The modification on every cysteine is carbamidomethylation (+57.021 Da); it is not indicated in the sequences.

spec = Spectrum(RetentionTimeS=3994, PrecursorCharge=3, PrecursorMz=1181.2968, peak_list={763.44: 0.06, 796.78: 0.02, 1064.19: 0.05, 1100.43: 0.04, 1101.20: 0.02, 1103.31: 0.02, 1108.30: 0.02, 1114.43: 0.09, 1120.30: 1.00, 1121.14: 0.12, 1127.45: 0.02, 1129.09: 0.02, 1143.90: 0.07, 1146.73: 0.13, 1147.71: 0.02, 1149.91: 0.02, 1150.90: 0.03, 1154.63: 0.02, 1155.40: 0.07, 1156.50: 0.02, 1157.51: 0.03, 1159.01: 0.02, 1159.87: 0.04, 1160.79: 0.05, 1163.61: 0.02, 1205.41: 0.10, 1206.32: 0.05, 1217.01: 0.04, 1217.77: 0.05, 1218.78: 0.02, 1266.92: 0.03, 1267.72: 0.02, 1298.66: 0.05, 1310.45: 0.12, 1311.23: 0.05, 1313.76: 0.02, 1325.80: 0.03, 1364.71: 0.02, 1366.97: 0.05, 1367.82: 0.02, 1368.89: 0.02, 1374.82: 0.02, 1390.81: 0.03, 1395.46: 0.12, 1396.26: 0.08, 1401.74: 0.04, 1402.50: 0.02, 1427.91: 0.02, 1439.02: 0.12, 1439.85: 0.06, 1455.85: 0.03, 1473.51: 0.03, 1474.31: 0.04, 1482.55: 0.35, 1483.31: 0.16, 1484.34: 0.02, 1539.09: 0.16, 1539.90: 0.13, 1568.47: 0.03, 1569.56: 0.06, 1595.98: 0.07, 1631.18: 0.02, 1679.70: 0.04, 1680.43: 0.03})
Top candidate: IAPALISSGISVVEQEKLDNLMLELDGTENKSK
ID confidence: 99%
Modifications: none
Monoisotopic mass: 3540.8597 Da
Precursor mass error: +2.5 ppm
Explained intensity: 44%
Protein: Gamma-enolase (Eno2, P17183)
Organism: Mus musculus
Precursor neutral mass: 3540.869 Da
Order not shown by the fragments: I1-L5, G9-I10, S11-L21, M22-D26, G27-K33
Assigned peaks:
763.44: y(7)
1364.71: y(12)
1310.45: y(23)^2
1395.46: y(25)^2
1439.02: y(26)^2
1482.55: y(27)^2
1539.09: y(28)^2
1120.30: y(10) or y(31)^3

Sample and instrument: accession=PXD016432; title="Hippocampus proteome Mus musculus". The sample material stems from Mus musculus. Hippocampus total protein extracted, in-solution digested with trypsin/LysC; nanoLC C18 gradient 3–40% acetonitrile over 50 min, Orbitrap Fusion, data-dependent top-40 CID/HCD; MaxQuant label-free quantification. The peptides come from proteins digested with trypsin. MS/MS on Orbitrap Fusion ETD, fragmentation by CID. Fragments were measured at unit resolution, so match them within 0.5 m/z.